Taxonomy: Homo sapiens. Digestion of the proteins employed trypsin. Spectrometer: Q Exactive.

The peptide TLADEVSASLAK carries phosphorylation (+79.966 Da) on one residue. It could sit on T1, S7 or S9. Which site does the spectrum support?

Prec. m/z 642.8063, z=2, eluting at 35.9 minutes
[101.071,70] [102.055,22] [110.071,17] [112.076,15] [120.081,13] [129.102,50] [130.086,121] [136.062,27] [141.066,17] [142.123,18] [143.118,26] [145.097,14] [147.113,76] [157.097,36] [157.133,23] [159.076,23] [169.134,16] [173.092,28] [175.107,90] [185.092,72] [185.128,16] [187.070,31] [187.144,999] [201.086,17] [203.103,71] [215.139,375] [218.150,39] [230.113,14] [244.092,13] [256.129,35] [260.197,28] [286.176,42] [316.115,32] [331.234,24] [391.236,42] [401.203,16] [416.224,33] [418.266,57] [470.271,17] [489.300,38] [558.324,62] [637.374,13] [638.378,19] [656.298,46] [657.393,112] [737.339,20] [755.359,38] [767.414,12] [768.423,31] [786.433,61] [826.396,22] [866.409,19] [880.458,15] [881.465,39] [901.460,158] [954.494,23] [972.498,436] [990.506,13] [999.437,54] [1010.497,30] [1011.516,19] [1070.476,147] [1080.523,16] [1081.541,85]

Assigned site S7: TLADEVS[+79.9663]ASLAK. For y4+ at 418.266 and y5+ at 489.300, S7 gives a match and placement on S9 gives none. Modification at S7 explains b2+ at 215.139, y9+ at 999.437 and y10+ at 1070.476; modification at T1 does not.

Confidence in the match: secure, 99%
Marked peaks: Imm-E (102.055), y1-H2O+ (129.102), y1-NH3+ (130.086), int(AS-H2O) (141.066), y1+ (147.113), int(LA-CO) (157.133), int(AS) (159.076), int(LA) (185.128), int(AD) (187.070), a2+ (187.144), b2+ (215.139), y2+ (218.150), b3+ (286.176), int(ADE) (316.115), y3+ (331.234), b4+ (401.203), y4+ (418.266), y5+ (489.300), y6-H3PO4+ (558.324), y6+ (656.298), y7-H3PO4+ (657.393), y8-H3PO4+ (786.433), y9-H3PO4+ (901.460), y10-H3PO4+ (972.498), y9+ (999.437), y10+ (1070.476)